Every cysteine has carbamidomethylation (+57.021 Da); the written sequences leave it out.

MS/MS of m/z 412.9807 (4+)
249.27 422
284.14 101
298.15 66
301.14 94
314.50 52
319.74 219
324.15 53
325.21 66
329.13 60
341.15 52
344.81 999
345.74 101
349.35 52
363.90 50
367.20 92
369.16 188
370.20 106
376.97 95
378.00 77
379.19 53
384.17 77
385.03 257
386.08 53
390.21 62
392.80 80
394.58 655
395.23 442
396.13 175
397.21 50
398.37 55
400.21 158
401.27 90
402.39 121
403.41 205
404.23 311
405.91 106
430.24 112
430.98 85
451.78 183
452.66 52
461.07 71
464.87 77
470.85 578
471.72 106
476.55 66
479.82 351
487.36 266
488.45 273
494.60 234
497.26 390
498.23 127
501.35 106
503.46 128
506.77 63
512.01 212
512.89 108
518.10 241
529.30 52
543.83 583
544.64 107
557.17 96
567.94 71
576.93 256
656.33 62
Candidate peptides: {"PAEAKPSALSAEPPRK": "99%"}
Modifications: none; Mass error: -0.4 ppm; Intensity explained: 14%; Backbone bonds with an ion: 4 of 15; Protein match: Uncharacterized protein (CHLRE_13g567600v5, A8HRZ4); Organism: Chlamydomonas reinhardtii; Observed mass: 1647.894 Da; Specificity: one end was not made by the enzyme; Stretches of unproven order: P1-E3, K5-A8, L9-P13, P14-K16
Matched peaks: b5++ or y4++ at 249.27, b3+ at 298.15, b4+ at 369.16, b8++ at 376.97, y3+ at 400.21, y4+ or b5+ at 497.26, b12++ or y11++ at 576.93

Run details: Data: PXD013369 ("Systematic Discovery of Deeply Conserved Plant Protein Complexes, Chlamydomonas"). The biological source of the sample is Chlamydomonas reinhardtii. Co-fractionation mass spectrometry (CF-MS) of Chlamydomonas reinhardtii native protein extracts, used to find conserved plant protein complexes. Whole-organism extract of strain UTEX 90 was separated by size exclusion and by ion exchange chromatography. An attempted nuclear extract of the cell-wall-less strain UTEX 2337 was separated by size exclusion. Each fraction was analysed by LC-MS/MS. Experimental condition: run type: fraction series; material: whole cells; fraction: 50. The enzyme used for digestion was trypsin. Precursor fragmentation: CID. Fragment m/z values are accurate only to about 0.5.